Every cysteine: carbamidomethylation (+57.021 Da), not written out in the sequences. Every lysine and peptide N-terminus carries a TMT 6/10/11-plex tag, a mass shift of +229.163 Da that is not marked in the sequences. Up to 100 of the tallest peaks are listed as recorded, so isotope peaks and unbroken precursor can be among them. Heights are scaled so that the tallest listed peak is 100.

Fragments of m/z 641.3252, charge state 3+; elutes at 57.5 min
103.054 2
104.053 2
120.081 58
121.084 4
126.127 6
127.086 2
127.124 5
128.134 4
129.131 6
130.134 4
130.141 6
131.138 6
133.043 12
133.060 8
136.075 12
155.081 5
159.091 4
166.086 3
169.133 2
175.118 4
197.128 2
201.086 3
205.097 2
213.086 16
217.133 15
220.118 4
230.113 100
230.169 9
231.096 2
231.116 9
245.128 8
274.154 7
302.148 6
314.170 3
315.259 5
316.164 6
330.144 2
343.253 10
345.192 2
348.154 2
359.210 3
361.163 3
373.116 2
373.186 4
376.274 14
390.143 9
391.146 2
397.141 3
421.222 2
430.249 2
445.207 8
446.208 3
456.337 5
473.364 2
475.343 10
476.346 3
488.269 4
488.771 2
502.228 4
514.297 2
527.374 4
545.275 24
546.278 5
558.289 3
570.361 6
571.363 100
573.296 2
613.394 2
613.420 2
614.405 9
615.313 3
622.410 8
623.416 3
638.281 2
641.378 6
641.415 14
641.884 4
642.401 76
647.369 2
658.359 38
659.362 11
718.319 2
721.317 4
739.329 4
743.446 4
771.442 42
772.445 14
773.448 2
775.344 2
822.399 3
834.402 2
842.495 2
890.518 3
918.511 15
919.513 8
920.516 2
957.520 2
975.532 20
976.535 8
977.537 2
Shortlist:
1. EADLLFGPFAELCPN | very high
Formula: C85[13C]4H133N18[15N]O26S; Theoretical neutral mass: 1920.9494 Da; Backbone bonds with an ion: 10 of 14; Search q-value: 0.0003; Peptide ends: one end was not made by the enzyme; Residues the ladder does not order: P8-L12
Peaks accounted for: 120.081 is Imm-F, 121.084 is Imm-F M+1, 126.127 is tag reporter, 127.086 is internal-GP-CO, 127.124 is tag reporter, 128.134 is tag reporter, 129.131 is tag reporter, 130.134 is tag reporter, 130.141 is tag reporter, 131.138 is tag reporter, 133.043 is Imm-C(cam), 133.060 is y1, 155.081 is internal-GP, 201.086 is internal-AE, 205.097 is internal-FG, 213.086 is y2-NH3, 217.133 is internal-PF-CO, 230.113 is y2, 230.169 is intact tag, 231.116 is y2 M+1, 245.128 is internal-PF, 302.148 is internal-FGP, 314.170 is internal-AEL, 316.164 is internal-PFA, 330.144 is internal-FAE-H2O, 348.154 is internal-FAE, 359.210 is b1, 373.116 is y3-NH3, 373.186 is internal-GPFA, 390.143 is y3, 391.146 is y3 M+1, 430.249 is b2, 445.207 is internal-PFAE, 446.208 is internal-PFAE M+1, 545.275 is b3, 546.278 is b3 M+1, 558.289 is internal-PFAEL, 658.359 is b4, 659.362 is b4 M+1, 718.319 is internal-PFAELC, 743.446 is a5, 771.442 is b5, 772.445 is b5 M+1, 773.448 is b5 M+2, 890.518 is a6, 918.511 is b6, 919.513 is b6 M+1, 920.516 is b6 M+2, 957.520 is b7-H2O, 975.532 is b7, 976.535 is b7 M+1, 977.537 is b7 M+2

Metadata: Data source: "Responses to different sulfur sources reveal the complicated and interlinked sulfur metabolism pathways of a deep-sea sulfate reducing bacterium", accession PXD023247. The material is from Oceanidesulfovibrio marinus. Conditions of this sample: run type: fraction series; strain: CS1; material: cells. Proteolytic enzyme: trypsin. Fragmentation: HCD; instrument: Q Exactive Plus.